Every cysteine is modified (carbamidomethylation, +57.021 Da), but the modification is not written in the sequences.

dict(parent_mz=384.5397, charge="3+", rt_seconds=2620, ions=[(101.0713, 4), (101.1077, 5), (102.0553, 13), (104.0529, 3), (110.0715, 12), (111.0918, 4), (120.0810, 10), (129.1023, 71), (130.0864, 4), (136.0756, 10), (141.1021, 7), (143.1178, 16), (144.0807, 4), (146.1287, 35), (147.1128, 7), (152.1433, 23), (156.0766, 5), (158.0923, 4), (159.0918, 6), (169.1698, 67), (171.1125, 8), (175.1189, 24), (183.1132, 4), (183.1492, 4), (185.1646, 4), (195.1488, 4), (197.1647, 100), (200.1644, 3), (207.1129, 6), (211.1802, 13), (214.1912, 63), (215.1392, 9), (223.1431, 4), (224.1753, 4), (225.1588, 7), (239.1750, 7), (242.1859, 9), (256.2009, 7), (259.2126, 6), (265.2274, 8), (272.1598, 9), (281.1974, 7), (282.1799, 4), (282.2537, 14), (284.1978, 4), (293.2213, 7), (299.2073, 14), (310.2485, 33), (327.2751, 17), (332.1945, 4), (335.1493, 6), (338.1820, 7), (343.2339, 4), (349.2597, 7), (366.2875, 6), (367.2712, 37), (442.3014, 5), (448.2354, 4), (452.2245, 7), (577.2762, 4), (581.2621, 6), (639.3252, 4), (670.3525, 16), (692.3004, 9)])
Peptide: KLTVEENYR (confident, 99%)
Mods: none | Elemental formula: C50H82N14O17 | Precursor mass error: -0.8 ppm | Explained intensity: 21% | Protein: Melanoma inhibitory activity protein 2 (Mia2, Q91ZV0) | Order not shown by the fragments: K1-L2
Peaks accounted for: 175.1189 y1, 338.1820 y2, 452.2245 y3, 581.2621 y4, 242.1859 b2, 343.2339 b3, 442.3014 b4, 158.0923 y1-NH3, 692.3004 y5-H2O, 224.1753 b2-H2O, 225.1588 b2-NH3, 101.1077 a1, 214.1912 a2, 102.0553 immonium E, 136.0756 immonium Y

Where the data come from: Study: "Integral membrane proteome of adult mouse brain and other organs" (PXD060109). The sample was taken from Mus musculus. Conditions of this sample: genotype: wild type; material: heart; extract: integral membrane fraction (carbonate-extracted); time: adult. The digesting enzyme was trypsin.